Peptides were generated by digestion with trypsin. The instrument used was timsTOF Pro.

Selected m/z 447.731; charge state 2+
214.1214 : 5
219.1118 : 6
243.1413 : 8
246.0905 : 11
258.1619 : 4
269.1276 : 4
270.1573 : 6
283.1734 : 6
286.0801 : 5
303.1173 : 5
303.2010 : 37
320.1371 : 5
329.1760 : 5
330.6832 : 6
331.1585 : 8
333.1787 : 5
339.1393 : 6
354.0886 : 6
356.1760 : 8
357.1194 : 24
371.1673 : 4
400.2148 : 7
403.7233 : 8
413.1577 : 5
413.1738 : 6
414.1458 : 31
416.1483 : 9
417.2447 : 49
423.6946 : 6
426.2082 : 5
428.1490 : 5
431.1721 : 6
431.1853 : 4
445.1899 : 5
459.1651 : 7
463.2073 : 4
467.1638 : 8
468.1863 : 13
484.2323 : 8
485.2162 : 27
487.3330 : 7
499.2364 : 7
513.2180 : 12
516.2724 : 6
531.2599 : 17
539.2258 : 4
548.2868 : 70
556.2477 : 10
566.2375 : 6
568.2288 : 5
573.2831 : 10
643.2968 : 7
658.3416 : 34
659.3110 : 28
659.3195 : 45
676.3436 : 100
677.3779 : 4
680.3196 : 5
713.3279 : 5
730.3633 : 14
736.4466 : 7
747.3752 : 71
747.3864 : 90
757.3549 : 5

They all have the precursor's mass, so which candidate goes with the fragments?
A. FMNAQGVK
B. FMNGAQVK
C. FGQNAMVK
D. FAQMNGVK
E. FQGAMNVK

It's D: FAQMNGVK. The number of matched b and y ions is 2 for A, 1 for B, 1 for C, 6 for D and 1 for E.

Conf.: very strong
Assignments: [(303.2010, "y3"), (417.2447, "y4"), (548.2868, "y5"), (676.3436, "y6"), (747.3864, "y7"), (219.1118, "b2"), (400.2148, "y4-NH3"), (531.2599, "y5-NH3"), (659.3195, "y6-NH3"), (730.3633, "y7-NH3"), (246.0905, "internal MN"), (431.1721, "internal QMNG")]